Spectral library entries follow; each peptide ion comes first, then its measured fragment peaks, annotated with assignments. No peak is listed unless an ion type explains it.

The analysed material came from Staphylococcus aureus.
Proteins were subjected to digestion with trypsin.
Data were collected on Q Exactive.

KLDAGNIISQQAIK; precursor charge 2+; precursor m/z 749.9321
[129.102] 64.1 = y1-H2O;
[130.086] 19.8 = y1-NH3;
[147.112] 24.5 = y1;
[216.098] 14.0 = int(SQ);
[224.175] 11.1 = b2-H2O;
[242.186] 14.7 = b2;
[260.197] 20.7 = y2;
[331.232] 13.7 = y3;
[344.157] 11.8 = int(SQQ);
[357.212] 30.5 = b3;
[428.248] 10.4 = b4;
[442.265] 9.4 = y4-NH3;
[459.292] 15.3 = y4;
[485.272] 13.4 = b5;
[582.288] 14.6 = b6-NH3;
[599.312] 13.8 = b6;
[611.823] 10.8 = b12-NH3++;
[674.381] 64.1 = y6;
[712.400] 35.6 = b7;
[740.930] 17.1 = p-H2O++;
[787.466] 83.5 = y7;
[825.482] 53.3 = b8;
[900.551] 32.0 = y8;
[912.513] 10.6 = b9;
[1014.592] 24.7 = y9;
[1040.574] 18.4 = b10;
[1071.619] 55.4 = y10;
[1142.648] 67.2 = y11;
[1168.633] 13.1 = b11;
[1239.663] 83.8 = b12;
[1257.680] 100.0 = y12;
[1352.752] 14.3 = b13;
[1370.759] 32.9 = y13
Chance of being right: 99%

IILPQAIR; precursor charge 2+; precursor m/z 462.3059
[175.119] 3.9 = y1;
[199.180] 35.6 = a2;
[226.118] 3.4 = int(PQ);
[227.175] 27.1 = b2;
[297.155] 3.5 = int(PQA);
[340.259] 1.3 = b3;
[342.214] 1.4 = y3-NH3;
[359.240] 4.2 = y3;
[410.239] 2.4 = int(LPQA);
[470.273] 1.2 = y4-NH3;
[487.298] 6.8 = y4;
[567.324] 5.1 = y5-NH3;
[584.351] 100.0 = y5;
[697.434] 58.6 = y6;
[810.519] 9.2 = y7
Chance of being right: 99%

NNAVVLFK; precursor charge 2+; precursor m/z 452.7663
[120.081] 56.2 = immonium F;
[129.102] 20.1 = y1-H2O;
[130.086] 18.7 = y1-NH3;
[147.112] 47.3 = y1;
[201.098] 7.3 = a2;
[212.066] 31.4 = b2-NH3;
[229.093] 30.8 = b2;
[270.181] 22.4 = int(AVV);
[276.169] 7.5 = y2-H2O;
[283.102] 17.9 = b3-NH3;
[294.180] 77.6 = y2;
[300.129] 27.5 = b3;
[312.228] 12.1 = int(VVL);
[383.265] 14.2 = int(AVVL);
[407.264] 75.3 = y3;
[506.333] 100.0 = y4;
[605.400] 70.8 = y5;
[676.437] 54.4 = y6;
[773.450] 12.5 = y7-NH3;
[790.478] 12.5 = y7
Chance of being right: 99%